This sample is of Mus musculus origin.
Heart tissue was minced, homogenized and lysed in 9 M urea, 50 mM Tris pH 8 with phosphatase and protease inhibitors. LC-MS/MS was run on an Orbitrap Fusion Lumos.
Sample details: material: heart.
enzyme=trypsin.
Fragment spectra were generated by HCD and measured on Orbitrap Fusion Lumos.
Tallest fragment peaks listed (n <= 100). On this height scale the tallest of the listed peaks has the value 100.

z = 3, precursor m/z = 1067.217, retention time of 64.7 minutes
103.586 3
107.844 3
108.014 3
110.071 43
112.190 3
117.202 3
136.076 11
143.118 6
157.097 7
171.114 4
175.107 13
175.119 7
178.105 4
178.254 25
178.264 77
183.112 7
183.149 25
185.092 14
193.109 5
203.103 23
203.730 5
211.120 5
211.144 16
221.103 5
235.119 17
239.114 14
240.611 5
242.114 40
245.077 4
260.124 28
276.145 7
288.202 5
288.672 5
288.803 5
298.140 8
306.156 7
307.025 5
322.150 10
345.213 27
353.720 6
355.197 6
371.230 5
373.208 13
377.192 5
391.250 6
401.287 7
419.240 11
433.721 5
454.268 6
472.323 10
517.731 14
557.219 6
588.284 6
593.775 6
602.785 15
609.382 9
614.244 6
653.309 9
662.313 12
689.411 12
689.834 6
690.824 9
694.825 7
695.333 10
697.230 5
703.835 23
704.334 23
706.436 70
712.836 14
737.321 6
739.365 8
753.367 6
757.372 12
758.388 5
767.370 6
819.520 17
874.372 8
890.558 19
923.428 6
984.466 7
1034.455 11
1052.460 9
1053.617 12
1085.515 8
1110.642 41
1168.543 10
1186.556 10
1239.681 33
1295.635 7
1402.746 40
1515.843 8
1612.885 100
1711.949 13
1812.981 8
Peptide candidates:
- TTGIVM(+15.99)DSGDGVTHTVPIYEGYALPHAILR (confidence 0.70)
- TTGIVMDSGDGVTH(+15.99)TVPIYEGYALPHAILR (confidence 0.20)
Neutral mass: 3198.629 Da
Ions assigned (first sequence): y14 (1612.89), y6 (706.44), H immonium (110.07), y10 (1110.64), y12 (1402.75), b3-H2O (242.11), y11 (1239.68), b3 (260.12), a4 (345.21), internal PI-CO (183.15), b2 (203.10), y8 (890.56), y7 (819.52), internal PH (235.12), internal PI (211.14), b2-H2O (185.09), internal TH (239.11), a2 (175.11), b4 (373.21), y15 (1711.95), b8-CH4SO (757.37), y9 (1053.62), y6-NH3 (689.41), internal ALPH (419.24), Y immonium (136.08), y4 (472.32), b13-CH4SO (1186.56), y5 (609.38), y13 (1515.84), b12-CH4SO (1085.52), y3 (401.29), y1 (175.12), internal GV (157.10), internal PHA (306.16), b5-H2O (454.27), internal GI-CO (143.12), b4-H2O (355.20), y6^2 (353.72), internal TH-CO (211.12), y2 (288.20), internal TGIV (371.23), internal TH-H2O (221.10), internal GI (171.11)